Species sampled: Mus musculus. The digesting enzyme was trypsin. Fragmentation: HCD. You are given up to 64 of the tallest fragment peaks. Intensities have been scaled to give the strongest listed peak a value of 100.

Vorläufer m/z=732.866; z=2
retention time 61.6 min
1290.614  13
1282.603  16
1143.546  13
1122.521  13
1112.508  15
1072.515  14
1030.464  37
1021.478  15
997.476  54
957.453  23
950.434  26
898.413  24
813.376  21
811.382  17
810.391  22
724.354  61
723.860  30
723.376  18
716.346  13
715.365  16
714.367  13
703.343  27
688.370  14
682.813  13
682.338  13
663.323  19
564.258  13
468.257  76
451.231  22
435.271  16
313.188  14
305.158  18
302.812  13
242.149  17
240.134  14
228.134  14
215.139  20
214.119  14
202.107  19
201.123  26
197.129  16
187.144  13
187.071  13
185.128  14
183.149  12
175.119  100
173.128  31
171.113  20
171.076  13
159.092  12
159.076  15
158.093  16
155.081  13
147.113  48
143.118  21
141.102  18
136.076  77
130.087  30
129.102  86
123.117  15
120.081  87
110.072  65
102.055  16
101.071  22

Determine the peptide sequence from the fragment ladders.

Charge 2+ and m/z 732.866 put the neutral mass of the precursor at 1463.717 Da.

y series | from C-terminus | start H2O + H+ (19.018):
y1 175.119: +156.101 = R
y3 435.271: +260.152 = maybe F + L/I; order not shown
y5 724.354: +289.083 = maybe C(+57.02) + E; order not shown
y6 811.382: +87.028 = S
y7 898.413: +87.031 = S
y8 997.476: +99.063 = V
y9 1112.508: +115.032 = D
y11 1282.603: +170.095 = maybe A + V, or G + L/I; order not shown
Remaining mass between the last y ion and MH+: 182.12 = R with the terminal +26.02

b ladder, read from the N-terminal end, beginning with a proton (1.007):
b(n) 468.257: +467.250 = residues left unassigned
b(n) 1030.464: +562.207 = residues left unassigned
b(n) 1143.546: +113.082 = L/I
b(n) 1290.614: +147.068 = F
Subtracting water and the last b ion from MH+: 156.10 = R

Combined: (+26)-R(170.095 Da)DVSS(289.083 Da)LFR. These steps give only the mass of each gap. L = Leu or Ile.

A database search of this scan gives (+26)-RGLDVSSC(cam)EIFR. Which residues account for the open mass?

- GL: calculated 170.106, observed 170.095
- C(cam)E: calculated 289.073, observed 289.083
Its calculated mass is 1463.719 Da, and the precursor gives 1463.717.

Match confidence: probable, 85%
Peaks accounted for: {"175.12": "y1", "435.27": "y3", "724.35": "y5", "811.38": "y6", "898.41": "y7", "997.48": "y8", "1112.51": "y9", "1282.60": "y11", "468.26": "b4", "1030.46": "b9", "1143.55": "b10", "1290.61": "b11", "158.09": "y1-NH3", "305.16": "y2-NH3", "451.23": "b4-NH3", "723.38": "b7-H2O", "723.86": "precursor-H2O++", "102.06": "imm(E)", "120.08": "imm(F)"}